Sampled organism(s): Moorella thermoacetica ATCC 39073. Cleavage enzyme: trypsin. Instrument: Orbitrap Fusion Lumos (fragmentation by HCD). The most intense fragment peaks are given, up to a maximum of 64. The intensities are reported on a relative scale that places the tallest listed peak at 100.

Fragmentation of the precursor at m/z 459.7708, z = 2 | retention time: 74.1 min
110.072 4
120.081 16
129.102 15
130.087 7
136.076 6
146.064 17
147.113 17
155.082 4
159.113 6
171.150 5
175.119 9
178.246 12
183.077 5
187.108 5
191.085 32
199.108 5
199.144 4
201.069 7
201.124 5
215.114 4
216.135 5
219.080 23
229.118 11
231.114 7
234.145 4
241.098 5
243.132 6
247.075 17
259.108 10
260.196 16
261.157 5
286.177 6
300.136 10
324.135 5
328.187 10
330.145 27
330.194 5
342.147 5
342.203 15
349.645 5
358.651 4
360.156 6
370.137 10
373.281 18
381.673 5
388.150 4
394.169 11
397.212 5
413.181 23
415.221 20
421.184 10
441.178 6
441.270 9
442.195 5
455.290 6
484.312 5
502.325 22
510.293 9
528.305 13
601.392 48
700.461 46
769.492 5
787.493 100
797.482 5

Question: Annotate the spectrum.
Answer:
147.113	y(1)+
260.196	y(2)+
373.281	y(3)+
502.325	y(4)+
601.392	y(5)+
700.461	y(6)+
787.493	y(7)+
219.080	b(2)+
129.102	y(1)-H2O+
130.087	y(1)-NH3+
484.312	y(4)-H2O+
201.069	b(2)-H2O+
300.136	b(3)-H2O+
191.085	a(2)+
159.113	int SV-CO
171.150	int VV-CO
187.108	int SV
199.144	int VV
201.124	int VE-CO
229.118	int VE
243.132	int EL
286.177	int SVV
328.187	int VVE
342.203	int VEL
415.221	int SVVE
441.270	int VVEL
455.290	int VELL

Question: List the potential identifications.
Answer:
* MSVVELLK (0.99)